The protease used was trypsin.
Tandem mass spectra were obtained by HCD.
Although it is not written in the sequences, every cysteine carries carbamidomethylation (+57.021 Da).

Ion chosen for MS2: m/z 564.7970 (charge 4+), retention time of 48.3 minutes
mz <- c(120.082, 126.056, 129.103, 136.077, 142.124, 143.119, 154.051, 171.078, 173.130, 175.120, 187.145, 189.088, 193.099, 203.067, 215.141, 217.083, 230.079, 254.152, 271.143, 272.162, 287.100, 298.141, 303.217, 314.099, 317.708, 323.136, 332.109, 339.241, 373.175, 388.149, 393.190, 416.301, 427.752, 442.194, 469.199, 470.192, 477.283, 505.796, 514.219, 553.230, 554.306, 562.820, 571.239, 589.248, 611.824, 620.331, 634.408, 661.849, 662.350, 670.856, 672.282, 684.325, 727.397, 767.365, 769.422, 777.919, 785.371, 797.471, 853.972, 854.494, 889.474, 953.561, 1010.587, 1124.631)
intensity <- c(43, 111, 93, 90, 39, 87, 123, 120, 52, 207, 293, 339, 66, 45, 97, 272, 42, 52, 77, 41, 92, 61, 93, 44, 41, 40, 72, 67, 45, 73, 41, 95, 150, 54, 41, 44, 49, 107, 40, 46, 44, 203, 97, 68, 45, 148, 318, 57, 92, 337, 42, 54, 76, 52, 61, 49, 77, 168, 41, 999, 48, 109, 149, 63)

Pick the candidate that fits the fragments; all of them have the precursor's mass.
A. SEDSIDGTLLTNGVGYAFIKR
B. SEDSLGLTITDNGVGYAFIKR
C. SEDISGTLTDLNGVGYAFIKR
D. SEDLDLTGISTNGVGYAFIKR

B fits best.

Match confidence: almost certain, 99%
What each peak is:
mz,ion
120.08,immonium F
136.08,immonium Y
175.12,y(1)
187.15,int(LT-28)
189.09,a(2)
203.07,int(DS)
215.14,int(LT)
217.08,b(2)
230.08,int(DN)
254.15,int(GLT-18)
271.14,int(NGV)
272.16,int(GLT)
287.10,int(DNG)
303.22,y(2)
314.10,b(3)-18
317.71,y(5)^2
332.11,b(3)
373.18,int(DSLG)
388.15,int(TDNG)
416.30,y(3)
427.75,y(7)^2
477.28,y(8)^2
505.80,y(9)^2
514.22,b(5)-18
554.31,y(10)-17^2
562.82,y(10)^2
571.24,b(6)-18
589.25,b(6)
611.82,y(11)-17^2
620.33,y(11)^2
634.41,y(5)
661.85,y(12)-18^2
662.35,y(12)-17^2
670.86,y(12)^2
684.33,b(7)-18
727.40,y(13)^2
777.92,y(14)^2
785.37,b(8)-18
797.47,y(6)
853.97,y(16)-18^2
854.49,y(7)
953.56,y(8)
1010.59,y(9)
1124.63,y(10)